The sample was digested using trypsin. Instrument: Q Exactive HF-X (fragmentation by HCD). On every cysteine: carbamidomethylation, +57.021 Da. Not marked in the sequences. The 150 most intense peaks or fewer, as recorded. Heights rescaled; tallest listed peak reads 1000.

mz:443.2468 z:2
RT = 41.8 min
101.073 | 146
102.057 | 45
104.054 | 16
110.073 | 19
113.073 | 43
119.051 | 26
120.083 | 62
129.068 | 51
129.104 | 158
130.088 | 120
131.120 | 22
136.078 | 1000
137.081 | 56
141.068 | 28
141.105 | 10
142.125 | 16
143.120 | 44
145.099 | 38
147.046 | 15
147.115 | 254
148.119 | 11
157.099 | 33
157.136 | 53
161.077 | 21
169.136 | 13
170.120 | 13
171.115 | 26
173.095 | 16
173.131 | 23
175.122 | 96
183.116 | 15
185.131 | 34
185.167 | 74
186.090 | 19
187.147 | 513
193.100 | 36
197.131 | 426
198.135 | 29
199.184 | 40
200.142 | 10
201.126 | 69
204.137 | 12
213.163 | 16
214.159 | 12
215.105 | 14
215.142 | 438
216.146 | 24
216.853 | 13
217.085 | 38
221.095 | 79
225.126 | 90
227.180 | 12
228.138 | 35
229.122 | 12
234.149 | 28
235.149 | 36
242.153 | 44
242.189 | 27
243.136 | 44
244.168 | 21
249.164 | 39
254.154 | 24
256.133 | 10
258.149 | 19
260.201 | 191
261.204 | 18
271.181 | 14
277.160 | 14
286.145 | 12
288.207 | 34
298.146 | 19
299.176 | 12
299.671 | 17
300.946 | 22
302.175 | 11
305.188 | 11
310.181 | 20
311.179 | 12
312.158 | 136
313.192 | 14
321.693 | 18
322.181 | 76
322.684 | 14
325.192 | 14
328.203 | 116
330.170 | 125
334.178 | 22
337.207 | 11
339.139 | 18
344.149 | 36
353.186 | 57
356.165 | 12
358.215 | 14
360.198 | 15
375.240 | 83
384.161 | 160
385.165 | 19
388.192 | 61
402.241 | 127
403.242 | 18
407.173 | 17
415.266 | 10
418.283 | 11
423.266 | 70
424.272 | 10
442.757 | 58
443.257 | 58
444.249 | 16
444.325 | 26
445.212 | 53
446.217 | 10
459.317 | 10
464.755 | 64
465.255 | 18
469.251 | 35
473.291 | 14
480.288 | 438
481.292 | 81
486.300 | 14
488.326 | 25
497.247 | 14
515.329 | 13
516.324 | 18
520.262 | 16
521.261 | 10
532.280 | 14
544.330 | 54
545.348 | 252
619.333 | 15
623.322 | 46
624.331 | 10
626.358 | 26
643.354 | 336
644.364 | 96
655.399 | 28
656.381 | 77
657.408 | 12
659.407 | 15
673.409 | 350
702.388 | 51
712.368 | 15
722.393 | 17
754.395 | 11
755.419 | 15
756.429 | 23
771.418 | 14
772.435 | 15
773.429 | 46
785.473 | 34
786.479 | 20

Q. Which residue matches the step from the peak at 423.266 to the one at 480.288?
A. For a gap of 57.022, the match is glycine (G), with residue mass 57.021.

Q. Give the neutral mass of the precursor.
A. 884.479 Da, where the mass equals 2 times (m/z − 1.00728).

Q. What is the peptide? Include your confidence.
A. ELYGYIK
Match probability: 0.99
Also possible: none close

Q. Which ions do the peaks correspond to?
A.
102.06  a1
129.10  y1-18
130.09  y1-17
136.08  imm. Y
137.08  imm. Y+i
147.12  y1
148.12  y1+i
215.14  a2
216.15  a2+i
225.13  b2-18
242.19  y2-18
243.14  b2
260.20  y2
261.20  y2+i
322.18  y5(2+)
322.68  y5(2+)+i
334.18  internal LYG
384.16  internal YGY
385.17  internal YGY+i
388.19  b3-18
423.27  y3
424.27  y3+i
445.21  b4-18
446.22  b4-18+i
480.29  y4
481.29  y4+i
497.25  internal LYGY
643.35  y5

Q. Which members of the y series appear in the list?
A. y1, y2, y3, y4 and y5.